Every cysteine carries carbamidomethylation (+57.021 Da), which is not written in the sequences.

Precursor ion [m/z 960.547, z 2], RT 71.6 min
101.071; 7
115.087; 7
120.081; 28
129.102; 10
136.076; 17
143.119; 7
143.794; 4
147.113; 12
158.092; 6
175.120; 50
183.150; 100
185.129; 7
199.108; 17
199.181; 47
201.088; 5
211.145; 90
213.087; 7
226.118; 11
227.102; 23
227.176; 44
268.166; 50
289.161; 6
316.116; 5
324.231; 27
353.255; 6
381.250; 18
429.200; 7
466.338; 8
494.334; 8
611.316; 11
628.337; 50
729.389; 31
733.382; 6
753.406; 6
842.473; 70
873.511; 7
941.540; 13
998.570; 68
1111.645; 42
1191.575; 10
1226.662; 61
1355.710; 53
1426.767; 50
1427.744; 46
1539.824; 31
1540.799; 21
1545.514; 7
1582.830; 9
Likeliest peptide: GLPIIAEDLGVITPQVER (confidence 99%)
PTMs: none; Share of listed intensity explained: 82%; Bond coverage: 12 of 17; From protein: 4-alpha-glucanotransferase (HMPREF9195_01027, A0AA87NR54); Residues: 365-382; Measured neutral mass: 1919.079 Da
Ions assigned: 101.071 [immonium Q] | 143.119 [a2] | 158.092 [y1-NH3] | 175.120 [y1] | 183.150 [int. LP-CO] | 185.129 [int. IA] | 199.108 [int. TP] | 199.181 [int. II-CO] | 201.088 [int. AE] | 211.145 [int. LP] | 226.118 [int. PQ] | 227.176 [int. II] | 268.166 [b3] | 316.116 [int. AED] | 324.231 [int. LPI] | 353.255 [a4] | 381.250 [b4] | 429.200 [int. IAED] | 466.338 [a5] | 494.334 [b5] | 611.316 [y5-NH3] | 628.337 [y5] | 729.389 [y6] | 842.473 [y7] | 941.540 [y8] | 998.570 [y9] | 1111.645 [y10] | 1226.662 [y11] | 1355.710 [y12] | 1426.767 [y13] | 1539.824 [y14]

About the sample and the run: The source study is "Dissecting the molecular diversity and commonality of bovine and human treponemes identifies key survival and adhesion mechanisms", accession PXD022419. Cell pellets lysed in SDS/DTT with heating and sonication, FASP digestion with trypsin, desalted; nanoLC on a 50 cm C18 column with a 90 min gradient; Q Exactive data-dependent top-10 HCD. Experimental condition: material: cell pellet. Enzymatic digestion was performed using trypsin. The instrument used was Q Exactive.